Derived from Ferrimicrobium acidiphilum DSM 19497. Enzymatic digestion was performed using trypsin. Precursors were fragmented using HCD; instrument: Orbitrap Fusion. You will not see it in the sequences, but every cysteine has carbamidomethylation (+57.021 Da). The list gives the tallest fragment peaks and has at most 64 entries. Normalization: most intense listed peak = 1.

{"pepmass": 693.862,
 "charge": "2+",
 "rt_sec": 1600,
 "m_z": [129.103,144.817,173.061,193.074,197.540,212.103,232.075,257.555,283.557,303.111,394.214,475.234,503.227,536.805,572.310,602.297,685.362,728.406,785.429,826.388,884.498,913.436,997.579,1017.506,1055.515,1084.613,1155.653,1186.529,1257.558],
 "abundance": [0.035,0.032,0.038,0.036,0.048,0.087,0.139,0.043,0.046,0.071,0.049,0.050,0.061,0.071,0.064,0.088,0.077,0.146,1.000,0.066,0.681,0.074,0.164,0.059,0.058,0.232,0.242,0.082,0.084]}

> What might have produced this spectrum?
ACASLVGGVNSPVR [99%]

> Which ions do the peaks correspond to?
y5 at 572.310, y7 at 728.406, y8 at 785.429, y9 at 884.498, y10 at 997.579, y11 at 1084.613, y12 at 1155.653, b2 at 232.075, b3 at 303.111, b5 at 503.227, b6 at 602.297, a5 at 475.234

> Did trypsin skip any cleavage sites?
It has none.

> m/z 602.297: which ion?
The ion at m/z 602.297 is b6, corresponding to the first 6 residues (ACASLV), charge 1+.